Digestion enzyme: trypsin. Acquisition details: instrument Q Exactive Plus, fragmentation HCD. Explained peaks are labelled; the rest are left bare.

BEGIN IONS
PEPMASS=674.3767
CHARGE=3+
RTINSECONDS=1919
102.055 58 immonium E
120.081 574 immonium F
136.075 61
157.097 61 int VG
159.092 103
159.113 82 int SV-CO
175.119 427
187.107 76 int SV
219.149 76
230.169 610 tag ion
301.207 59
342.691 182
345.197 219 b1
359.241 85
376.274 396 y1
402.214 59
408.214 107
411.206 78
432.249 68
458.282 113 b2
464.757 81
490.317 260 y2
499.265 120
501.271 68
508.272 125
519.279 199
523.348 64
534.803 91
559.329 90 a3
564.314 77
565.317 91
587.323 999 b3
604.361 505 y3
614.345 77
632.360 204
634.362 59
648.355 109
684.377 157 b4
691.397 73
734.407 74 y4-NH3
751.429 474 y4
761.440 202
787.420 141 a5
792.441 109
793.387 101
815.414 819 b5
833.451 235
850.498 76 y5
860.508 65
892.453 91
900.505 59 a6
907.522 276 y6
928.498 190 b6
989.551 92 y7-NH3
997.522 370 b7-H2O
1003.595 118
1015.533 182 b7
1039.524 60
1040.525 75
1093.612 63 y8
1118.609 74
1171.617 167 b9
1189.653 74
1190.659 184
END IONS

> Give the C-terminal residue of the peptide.
It is lysine (K).

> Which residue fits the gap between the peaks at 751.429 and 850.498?
They sit 99.069 apart, and that matches valine (V) (residue mass 99.068).

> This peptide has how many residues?
A total of 14 residues.

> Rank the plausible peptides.
(+229.16)-DLEPMLSVGVFNNK(+229.16)
Probability: 0.99
Probably co-isolated: (+229.16)-AMSIM(+15.99)NSFVNDIFER [z=3] - 175.119 [y1] | 432.249 [b2] | 519.279 [b3] | 564.314 [y4] | 632.360 [b4] | 793.387 [y6] | 892.453 [y7] | 1039.524 [y8]